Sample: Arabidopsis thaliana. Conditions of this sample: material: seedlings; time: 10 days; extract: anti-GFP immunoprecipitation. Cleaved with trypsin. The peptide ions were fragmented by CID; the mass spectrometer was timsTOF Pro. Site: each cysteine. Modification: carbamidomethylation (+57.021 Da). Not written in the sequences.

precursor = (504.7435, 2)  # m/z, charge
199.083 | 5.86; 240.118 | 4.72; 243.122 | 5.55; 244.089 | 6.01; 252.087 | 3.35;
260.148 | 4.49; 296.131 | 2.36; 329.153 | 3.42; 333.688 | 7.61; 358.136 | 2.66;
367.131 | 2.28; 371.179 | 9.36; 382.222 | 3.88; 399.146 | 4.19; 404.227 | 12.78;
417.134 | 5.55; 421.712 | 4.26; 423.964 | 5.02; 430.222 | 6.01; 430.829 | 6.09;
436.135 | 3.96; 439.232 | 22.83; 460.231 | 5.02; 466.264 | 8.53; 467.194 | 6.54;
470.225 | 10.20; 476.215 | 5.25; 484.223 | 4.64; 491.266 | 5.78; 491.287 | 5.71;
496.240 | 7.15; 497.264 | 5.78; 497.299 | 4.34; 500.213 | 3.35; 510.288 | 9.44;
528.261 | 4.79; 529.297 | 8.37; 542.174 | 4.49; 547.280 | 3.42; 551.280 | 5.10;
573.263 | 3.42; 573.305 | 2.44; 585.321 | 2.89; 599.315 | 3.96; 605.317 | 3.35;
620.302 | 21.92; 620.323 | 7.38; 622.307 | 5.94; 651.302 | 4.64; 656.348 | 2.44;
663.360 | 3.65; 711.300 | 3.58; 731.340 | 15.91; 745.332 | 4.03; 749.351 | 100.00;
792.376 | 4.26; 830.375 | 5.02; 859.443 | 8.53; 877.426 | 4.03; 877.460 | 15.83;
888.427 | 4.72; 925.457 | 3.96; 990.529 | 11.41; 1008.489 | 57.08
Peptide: MKEESAASR
Estimated confidence: very high
PTMs: none
Intensity explained: 53%
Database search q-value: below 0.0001
Precursor neutral mass: 1007.472 Da
Order not fixed by the main ion series: A6-R9
Fragment ions: {"749.351": "y7+", "1008.489": "p+", "439.232": "y8++", "620.302": "y6+", "731.340": "y7-H2O+", "404.227": "y4+", "371.179": "b3-H2O+", "859.443": "y8-H2O+", "496.240": "p-NH3++", "430.222": "y8-H2O++", "491.266": "y5+", "243.122": "b2-NH3+", "260.148": "b2+", "877.426": "y8+", "500.213": "b4-H2O+"}